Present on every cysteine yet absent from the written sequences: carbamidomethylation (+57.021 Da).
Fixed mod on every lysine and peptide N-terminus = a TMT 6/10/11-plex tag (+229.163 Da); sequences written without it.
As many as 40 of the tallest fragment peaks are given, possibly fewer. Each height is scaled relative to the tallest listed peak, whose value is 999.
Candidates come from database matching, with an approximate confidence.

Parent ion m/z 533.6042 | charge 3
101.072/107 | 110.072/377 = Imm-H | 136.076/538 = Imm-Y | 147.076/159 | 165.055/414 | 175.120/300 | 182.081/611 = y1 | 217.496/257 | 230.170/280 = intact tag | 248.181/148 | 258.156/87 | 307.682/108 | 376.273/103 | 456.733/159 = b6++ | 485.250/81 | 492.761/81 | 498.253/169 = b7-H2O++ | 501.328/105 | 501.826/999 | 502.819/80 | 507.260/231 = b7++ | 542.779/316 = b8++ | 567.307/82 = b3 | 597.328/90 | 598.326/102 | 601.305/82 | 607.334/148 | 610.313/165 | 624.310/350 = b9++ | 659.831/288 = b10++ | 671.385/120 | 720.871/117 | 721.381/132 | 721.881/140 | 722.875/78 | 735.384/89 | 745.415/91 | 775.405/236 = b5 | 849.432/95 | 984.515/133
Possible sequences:
#1 HAEAHHTAYAVY (near certain, 99%)
Modifications: only the fixed ones
Chemical formula: C70[13C]4H104N19[15N]O20
Calculated mass: 1597.7840 Da
Error: +4.2 ppm
Backbone bonds with an ion: 8 of 11
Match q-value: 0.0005
Neutral mass: 1597.791 Da
Cleavage: one end was not made by the enzyme
Residues the ladder does not order: H1-E3, A4-H5

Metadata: This one is from Rattus norvegicus. Sample conditions: material: adenohypophysis; multiplexed conditions: negative control and GnRH (gonadorelin) treated. Digested with trypsin. Measured on Q Exactive HF (HCD).